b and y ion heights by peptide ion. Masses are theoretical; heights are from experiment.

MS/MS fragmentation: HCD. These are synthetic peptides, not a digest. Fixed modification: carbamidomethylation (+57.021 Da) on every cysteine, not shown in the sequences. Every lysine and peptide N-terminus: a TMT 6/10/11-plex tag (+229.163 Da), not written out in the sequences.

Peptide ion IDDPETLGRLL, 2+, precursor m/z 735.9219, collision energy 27
245.186:10 "y2"
343.254:50 "b1"
458.281:160 "b2"
573.308:1000 "b3"
613.833:130 "b9(2+)"
670.375:60 "b10(2+)"
672.440:40 "y6"
799.404:30 "b5"
898.536:450 "y8"
1013.563:50 "y9"
1128.589:10 "y10"

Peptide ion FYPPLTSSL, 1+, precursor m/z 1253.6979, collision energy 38
219.134:30 "y2"
377.239:1000 "b1"
407.214:20 "y4"
540.302:600 "b2"
617.350:80 "y6"
637.355:80 "b3"
714.403:320 "y7"
847.492:20 "b5"

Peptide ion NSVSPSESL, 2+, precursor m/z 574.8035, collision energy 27
132.102:150 "y1"
219.134:560 "y2"
344.213:30 "b1"
348.177:100 "y3"
431.245:30 "b2"
530.314:340 "b3"
532.261:270 "y5"
617.346:1000 "b4"
619.293:50 "y6"
801.430:180 "b6"
930.473:560 "b7"
1017.505:90 "b8"

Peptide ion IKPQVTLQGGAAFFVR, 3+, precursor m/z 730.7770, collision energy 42
175.119:630 "y1"
274.187:100 "y2"
343.254:470 "b1"
350.760:400 "b2(2+)"
399.286:60 "b3(2+)"
421.256:80 "y3"
463.315:1000 "b4(2+)"
512.850:450 "b5(2+)"
563.373:500 "b6(2+)"
568.324:100 "y4"
619.915:160 "b7(2+)"
639.361:70 "y5"
683.945:120 "b8(2+)"
700.512:160 "b2"
710.398:30 "y6"
712.456:50 "b9(2+)"
740.966:180 "b10(2+)"
767.420:60 "y7"
776.485:100 "b11(2+)"
812.003:20 "b12(2+)"
824.441:340 "y8"
925.624:80 "b4"
952.500:200 "y9"
1024.692:30 "b5"
1065.584:130 "y10"
1125.740:30 "b6"
1166.632:110 "y11"
1265.700:50 "y12"
1490.811:100 "y14"

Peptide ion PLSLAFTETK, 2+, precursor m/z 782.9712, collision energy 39
327.223:80 "b1"
376.276:730 "y1"
440.307:800 "b2"
477.323:720 "y2"
527.339:1000 "b3"
606.366:260 "y3"
640.423:560 "b4"
707.414:400 "y4"
711.460:620 "b5"
854.482:340 "y5"
858.529:230 "b6"
925.519:350 "y6"
959.576:110 "b7"
1038.603:130 "y7"
1088.619:110 "b8"
1125.635:180 "y8"
1189.667:40 "b9"
1238.719:50 "y9"

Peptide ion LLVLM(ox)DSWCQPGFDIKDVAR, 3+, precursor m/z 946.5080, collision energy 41
175.119:330 "y1"
246.156:80 "y2"
343.254:830 "b1"
345.224:640 "y3"
409.258:20 "y5(2+)"
456.338:1000 "b2"
460.251:90 "y4"
465.800:270 "y6(2+)"
523.314:20 "y7(2+)"
555.407:950 "b3"
625.359:20 "y9(2+)"
668.491:500 "b4"
673.885:260 "y10(2+)"
815.526:40 "b5"
817.509:40 "y5"
817.930:20 "y12(2+)"
910.969:20 "y13(2+)"
930.593:270 "y6"
1017.585:60 "b7"
1045.620:40 "y7"
1189.636:40 "b16(2+)"
1249.710:60 "y9"
1346.763:260 "y10"

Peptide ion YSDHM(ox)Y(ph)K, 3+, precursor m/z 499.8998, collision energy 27
366.679:480 "b4(2+)"
376.276:210 "y1"
383.674:1000 "y3(2+)"
440.197:440 "b5(2+)"
452.203:750 "y4(2+)"
480.266:70 "b2"
509.717:170 "y5(2+)"
561.712:110 "b6(2+)"
595.292:360 "b3"
619.305:440 "y2"
732.351:480 "b4"
766.341:150 "y3"

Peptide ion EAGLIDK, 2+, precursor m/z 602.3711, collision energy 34
359.213:450 "b1"
376.276:1000 "y1"
430.250:220 "b2"
487.271:140 "b3"
491.303:220 "y2"
600.355:300 "b4"
604.387:210 "y3"
713.440:150 "b5"
717.471:60 "y4"
774.492:170 "y5"
828.466:440 "b6"
845.529:240 "y6"